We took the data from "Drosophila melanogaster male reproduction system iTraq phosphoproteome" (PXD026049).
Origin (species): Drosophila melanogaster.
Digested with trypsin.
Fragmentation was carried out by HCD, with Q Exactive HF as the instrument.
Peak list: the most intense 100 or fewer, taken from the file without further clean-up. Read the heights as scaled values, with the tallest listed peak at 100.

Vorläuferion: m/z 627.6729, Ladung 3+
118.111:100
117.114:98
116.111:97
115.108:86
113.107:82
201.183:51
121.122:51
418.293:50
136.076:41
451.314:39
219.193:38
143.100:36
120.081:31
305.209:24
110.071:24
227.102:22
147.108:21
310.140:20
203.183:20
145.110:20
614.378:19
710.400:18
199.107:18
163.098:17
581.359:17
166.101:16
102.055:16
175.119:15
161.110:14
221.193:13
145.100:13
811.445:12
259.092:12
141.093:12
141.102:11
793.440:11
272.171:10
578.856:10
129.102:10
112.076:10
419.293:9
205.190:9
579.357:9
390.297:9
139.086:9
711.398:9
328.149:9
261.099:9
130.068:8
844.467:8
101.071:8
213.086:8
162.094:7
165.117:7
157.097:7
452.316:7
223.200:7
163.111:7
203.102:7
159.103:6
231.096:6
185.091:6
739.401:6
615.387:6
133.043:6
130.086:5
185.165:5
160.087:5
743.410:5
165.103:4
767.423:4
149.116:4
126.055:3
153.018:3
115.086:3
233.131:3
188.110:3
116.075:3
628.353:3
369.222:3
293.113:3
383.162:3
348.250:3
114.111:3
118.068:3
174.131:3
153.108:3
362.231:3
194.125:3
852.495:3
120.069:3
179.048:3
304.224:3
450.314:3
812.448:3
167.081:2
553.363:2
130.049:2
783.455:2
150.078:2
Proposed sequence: [iTRAQ8plex]-IYETPETEYK[iTRAQ8plex], probability 0.99
Chemical formula: C72[13C]14H133N17[15N]2O27 | Theoretical neutral mass: 1880.0029 Da | Bonds covered: 8 of 9 | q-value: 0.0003
Assignments: 451.314 (y(1)) | 614.378 (y(2)) | 743.410 (y(3)) | 844.467 (y(4)) | 418.293 (b(1)) | 581.359 (b(2)) | 710.400 (b(3)) | 811.445 (b(4)) | 793.440 (b(4)-H2O) | 390.297 (a(1)) | 553.363 (a(2)) | 783.455 (a(4)) | 310.140 (int(ETP-H2O)) | 328.149 (int(ETP)) | 102.055 (immonium E) | 136.076 (immonium Y) | 305.209 (intact tag) | 113.107 (tag reporter) | 114.111 (tag reporter) | 115.108 (tag reporter) | 116.111 (tag reporter) | 117.114 (tag reporter) | 118.111 (tag reporter) | 121.122 (tag reporter) | 419.293 (b(1) iso1) | 452.316 (y(1) iso1) | 615.387 (y(2) iso1) | 711.398 (b(3) iso1) | 812.448 (b(4) iso1)